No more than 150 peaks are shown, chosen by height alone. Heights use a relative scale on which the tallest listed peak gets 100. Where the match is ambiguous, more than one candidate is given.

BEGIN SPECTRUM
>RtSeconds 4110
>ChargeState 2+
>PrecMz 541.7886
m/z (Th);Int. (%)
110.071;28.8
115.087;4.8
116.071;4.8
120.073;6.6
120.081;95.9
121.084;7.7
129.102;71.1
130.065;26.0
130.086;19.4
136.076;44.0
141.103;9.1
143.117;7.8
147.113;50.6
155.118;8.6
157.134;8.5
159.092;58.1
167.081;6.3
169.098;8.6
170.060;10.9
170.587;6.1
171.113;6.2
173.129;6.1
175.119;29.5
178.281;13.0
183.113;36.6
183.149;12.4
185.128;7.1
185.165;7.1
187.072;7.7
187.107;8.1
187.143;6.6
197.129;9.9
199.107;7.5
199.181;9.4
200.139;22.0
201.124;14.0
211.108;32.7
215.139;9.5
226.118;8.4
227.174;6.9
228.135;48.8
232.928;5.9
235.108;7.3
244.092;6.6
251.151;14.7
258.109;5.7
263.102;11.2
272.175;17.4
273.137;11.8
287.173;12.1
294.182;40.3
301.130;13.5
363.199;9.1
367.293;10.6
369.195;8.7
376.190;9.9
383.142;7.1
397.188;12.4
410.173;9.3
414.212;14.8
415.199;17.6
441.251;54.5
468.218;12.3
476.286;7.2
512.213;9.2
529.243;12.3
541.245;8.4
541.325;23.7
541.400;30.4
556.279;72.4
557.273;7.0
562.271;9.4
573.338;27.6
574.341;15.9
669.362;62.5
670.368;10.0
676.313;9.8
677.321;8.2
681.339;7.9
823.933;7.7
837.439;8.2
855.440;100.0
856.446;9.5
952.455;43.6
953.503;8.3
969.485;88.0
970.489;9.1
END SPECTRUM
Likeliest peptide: INWLDFFK, probability 99%
Molecular formula: C55H75N11O12 | Mass error: +2.8 ppm | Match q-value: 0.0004 | Observed mass: 1081.563 Da
Ions assigned:
| m/z | ion |
|---|---|
| 120.081 | immonium F |
| 121.084 | immonium F 13C |
| 129.102 | y1-18 |
| 130.086 | y1-17 |
| 147.113 | y1 |
| 159.092 | immonium W |
| 200.139 | a2 |
| 211.108 | b2-17 |
| 228.135 | b2 |
| 235.108 | internal DF-28 |
| 263.102 | internal DF |
| 273.137 | internal NW-28 |
| 294.182 | y2 |
| 301.130 | internal NW |
| 376.190 | internal LDF |
| 397.188 | b3-17 |
| 410.173 | internal DFF |
| 414.212 | b3 |
| 415.199 | internal WLD |
| 441.251 | y3 |
| 529.243 | internal NWLD |
| 556.279 | y4 |
| 562.271 | internal WLDF |
| 669.362 | y5 |
| 670.368 | y5 13C |
| 837.439 | y6-18 |
| 855.440 | y6 |
| 856.446 | y6 13C |
| 952.455 | y7-17 |
| 969.485 | y7 |
| 970.489 | y7 13C |

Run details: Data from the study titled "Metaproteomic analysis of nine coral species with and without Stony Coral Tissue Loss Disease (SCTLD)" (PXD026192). Recorded for this sample: organism: Pseudodiploria strigosa; material: coral nubbin (tissue with skeleton). The peptides come from proteins digested with trypsin. For these measurements the instrument was Orbitrap Fusion Lumos.